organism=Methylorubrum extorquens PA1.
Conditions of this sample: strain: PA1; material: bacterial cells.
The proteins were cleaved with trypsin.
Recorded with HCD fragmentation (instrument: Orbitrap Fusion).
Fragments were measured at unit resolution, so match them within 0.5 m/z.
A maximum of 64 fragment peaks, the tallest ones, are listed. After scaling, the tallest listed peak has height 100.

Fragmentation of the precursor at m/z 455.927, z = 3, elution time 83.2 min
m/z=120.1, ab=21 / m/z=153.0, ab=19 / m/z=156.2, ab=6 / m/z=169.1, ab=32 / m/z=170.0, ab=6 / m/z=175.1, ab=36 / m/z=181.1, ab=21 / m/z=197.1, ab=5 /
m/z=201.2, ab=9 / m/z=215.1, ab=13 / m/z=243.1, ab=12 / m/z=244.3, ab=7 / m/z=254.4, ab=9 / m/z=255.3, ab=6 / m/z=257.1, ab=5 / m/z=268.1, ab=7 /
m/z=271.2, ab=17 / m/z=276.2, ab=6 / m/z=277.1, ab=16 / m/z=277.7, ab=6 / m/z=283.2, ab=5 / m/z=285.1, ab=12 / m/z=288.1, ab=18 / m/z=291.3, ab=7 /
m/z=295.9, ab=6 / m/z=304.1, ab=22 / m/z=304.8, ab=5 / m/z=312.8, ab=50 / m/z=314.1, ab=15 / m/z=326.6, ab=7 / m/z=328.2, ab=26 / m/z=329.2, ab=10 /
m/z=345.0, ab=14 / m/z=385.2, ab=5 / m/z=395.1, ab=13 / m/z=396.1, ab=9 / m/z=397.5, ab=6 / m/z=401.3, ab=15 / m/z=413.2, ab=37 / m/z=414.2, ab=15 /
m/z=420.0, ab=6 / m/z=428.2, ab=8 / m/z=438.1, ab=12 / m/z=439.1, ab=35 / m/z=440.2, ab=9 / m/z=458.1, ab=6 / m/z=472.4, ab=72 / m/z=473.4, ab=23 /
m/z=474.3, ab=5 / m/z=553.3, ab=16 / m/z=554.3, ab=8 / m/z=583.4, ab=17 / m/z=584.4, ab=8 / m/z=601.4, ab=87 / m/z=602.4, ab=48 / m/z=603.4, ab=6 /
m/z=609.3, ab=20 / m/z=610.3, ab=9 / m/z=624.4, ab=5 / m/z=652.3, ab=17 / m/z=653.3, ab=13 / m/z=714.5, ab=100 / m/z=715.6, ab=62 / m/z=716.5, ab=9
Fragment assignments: y6 at 714.5, y5 at 601.4, y4 at 472.4, y1 at 175.1, b2 at 328.2, y4 iso1 at 473.4, b1 at 181.1, Imm-F at 120.1, a1 at 153.0, y2 at 288.1, y2-NH3 at 271.2, b5 at 652.3, b4(2+) at 277.1, b4 at 553.3, y3 at 401.3, y3(2+) at 201.2, a3 at 428.2, b5(2+) at 326.6
Proposed peptide: (+43.01)-HFQPVIEAIIR
Confidence: tentative
Could also be: none